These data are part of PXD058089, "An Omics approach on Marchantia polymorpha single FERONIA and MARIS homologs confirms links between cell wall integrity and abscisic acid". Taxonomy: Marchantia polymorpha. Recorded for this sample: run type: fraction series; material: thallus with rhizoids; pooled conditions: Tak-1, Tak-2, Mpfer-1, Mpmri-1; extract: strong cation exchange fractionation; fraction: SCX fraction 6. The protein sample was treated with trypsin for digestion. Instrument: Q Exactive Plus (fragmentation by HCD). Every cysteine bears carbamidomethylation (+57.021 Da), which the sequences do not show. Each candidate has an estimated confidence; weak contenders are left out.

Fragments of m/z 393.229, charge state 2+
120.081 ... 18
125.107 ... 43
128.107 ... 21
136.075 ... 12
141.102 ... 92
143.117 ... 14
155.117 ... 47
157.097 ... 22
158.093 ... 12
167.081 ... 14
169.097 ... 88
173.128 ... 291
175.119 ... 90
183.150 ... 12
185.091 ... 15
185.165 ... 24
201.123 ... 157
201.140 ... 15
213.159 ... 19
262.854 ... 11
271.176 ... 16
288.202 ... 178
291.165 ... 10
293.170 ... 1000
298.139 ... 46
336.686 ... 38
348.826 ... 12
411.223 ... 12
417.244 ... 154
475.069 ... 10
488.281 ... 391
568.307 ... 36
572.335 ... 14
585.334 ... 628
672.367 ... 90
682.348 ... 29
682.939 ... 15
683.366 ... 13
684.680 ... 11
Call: LSPAELR
Certainty: very high
Chemical formula: C34H60N10O11; Monoisotopic mass: 784.4443 Da; Bond coverage: 6 of 6; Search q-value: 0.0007; Source protein: sulfate adenylyltransferase (AXG93_2767s1070, A0A176VUX1); Residues: 263-269; Precursor neutral mass: 784.443 Da; Residues the ladder does not order: none
Fragment ions: int. PA-CO 141.102, int. SP-CO 157.097, y1-NH3 158.093, int. SP-H2O 167.081, int. PA 169.097, a2 173.128, y1 175.119, int. SP 185.091, b2 201.123, y2-NH3 271.176, y2 288.202, y5++ 293.170, int. PAE 298.139, y6++ 336.686, int. PAEL 411.223, y3 417.244, y4 488.281, y5-NH3 568.307, y5 585.334, y6 672.367